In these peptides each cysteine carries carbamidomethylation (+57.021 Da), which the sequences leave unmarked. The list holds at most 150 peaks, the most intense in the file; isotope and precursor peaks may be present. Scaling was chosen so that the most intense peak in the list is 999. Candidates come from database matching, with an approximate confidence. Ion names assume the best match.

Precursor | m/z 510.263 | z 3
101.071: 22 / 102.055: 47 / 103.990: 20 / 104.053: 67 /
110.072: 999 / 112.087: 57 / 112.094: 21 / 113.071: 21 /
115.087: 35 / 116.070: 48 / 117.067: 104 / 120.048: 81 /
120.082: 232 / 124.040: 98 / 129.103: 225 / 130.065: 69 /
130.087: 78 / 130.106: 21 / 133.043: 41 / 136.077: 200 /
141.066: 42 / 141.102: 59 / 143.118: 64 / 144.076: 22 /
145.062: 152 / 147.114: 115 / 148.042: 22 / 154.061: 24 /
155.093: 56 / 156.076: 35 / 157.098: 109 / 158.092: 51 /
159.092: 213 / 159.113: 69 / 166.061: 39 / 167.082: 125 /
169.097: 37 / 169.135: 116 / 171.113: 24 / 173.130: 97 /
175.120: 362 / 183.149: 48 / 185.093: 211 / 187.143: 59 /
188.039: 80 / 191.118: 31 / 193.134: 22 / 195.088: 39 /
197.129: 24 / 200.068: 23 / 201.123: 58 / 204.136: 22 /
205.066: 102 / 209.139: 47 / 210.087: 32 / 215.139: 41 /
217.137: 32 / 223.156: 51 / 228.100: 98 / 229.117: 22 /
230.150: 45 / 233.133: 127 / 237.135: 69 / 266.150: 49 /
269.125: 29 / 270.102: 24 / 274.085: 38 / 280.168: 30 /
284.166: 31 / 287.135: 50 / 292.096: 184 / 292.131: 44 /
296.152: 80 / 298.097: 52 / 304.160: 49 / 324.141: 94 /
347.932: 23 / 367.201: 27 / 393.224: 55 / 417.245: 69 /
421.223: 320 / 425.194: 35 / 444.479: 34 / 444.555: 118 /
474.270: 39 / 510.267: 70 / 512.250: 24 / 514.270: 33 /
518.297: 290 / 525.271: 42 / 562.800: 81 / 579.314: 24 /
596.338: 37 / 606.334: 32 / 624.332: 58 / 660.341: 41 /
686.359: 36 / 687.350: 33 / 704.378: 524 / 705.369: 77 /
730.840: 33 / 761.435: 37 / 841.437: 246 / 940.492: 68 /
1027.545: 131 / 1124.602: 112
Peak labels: y1 +R (175.120) | y2 +E (304.160) | y3 +I (417.245) | y4 +T (518.297) | y5 +W (704.378) | y6 +H (841.437) | y6^2 (421.223) | y7 +V (940.492) | y8 +S (1027.545) | y8^2 (514.270) | y9 +P (1124.602) | y9^2 (562.800) | b2 +SG (145.062) | b3 +M(+15.99) (292.096) | y1-17 (158.092) | y2-17 (287.135) | y5-18 (686.359) | y5-17 (687.350) | b3-64 (228.100) | b3-18 (274.085) | b6-64 (525.271) | a2 (117.067) | int. PS-28 (157.098) | int. PS-18 (167.082) | int. PS (185.093) | int. TI-28 (187.143) | int. TI-18 (197.129) | int. GM(+15.99) (205.066) | int. TI (215.139) | int. VH (237.135) | int. HWT (425.194) | immonium E (102.055) | immonium M (104.053) | immonium H (110.072) | immonium R-17 (112.087) | immonium W (159.092)
Possible identities: {"SGM(+15.99)LPSVHWTIER": "99%"}
Formula: C67H105N19O20S; Matched intensity: 57%; Bond coverage: 11 of 12; Observed mass: 1527.767 Da

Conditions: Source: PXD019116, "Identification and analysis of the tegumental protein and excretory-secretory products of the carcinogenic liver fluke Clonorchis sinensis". The study covers Rattus norvegicus and Clonorchis sinensis. The sample: time: adult stage. The digest was prepared with trypsin. Instrument = LTQ Orbitrap Elite.